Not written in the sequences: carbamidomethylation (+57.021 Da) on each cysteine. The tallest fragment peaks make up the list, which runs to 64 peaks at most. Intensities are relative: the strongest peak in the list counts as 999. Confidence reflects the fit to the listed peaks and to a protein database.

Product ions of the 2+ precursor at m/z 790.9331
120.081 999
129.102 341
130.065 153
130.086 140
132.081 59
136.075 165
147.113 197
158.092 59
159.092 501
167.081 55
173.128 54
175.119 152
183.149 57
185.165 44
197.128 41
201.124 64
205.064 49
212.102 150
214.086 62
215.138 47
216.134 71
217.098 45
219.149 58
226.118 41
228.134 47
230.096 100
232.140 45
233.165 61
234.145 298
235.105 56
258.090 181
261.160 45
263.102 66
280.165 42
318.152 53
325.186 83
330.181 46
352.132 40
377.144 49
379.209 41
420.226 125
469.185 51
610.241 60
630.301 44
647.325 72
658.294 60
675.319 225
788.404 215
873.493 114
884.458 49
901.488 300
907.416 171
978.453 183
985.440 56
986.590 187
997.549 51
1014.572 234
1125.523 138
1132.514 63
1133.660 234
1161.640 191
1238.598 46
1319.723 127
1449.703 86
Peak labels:
immonium F 120.08
y1-18 129.10
y1-17 130.09
y1 147.11
immonium W 159.09
y2-18 216.13
int LF-28 233.17
y2 234.15
int LF 261.16
y3 420.23
a5 647.33
b5-17 658.29
b5 675.32
b6 788.40
a7 873.49
b7-17 884.46
b7 901.49
b8-17 997.55
b8 1014.57
b9 1161.64
Ranking:
  RQFNEILLFWSK (99%)
Modified residues: none | Chemical formula: C76H113N19O18 | Theoretical neutral mass: 1579.8511 Da | Mass error: +0.3 ppm | Explained intensity: 54% | Backbone bonds with an ion: 7 of 11 | Precursor neutral mass: 1579.852 Da | Stretches of unproven order: R1-E5

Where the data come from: Protein cleavage by trypsin. The mass spectrometer used for acquisition was Q Exactive.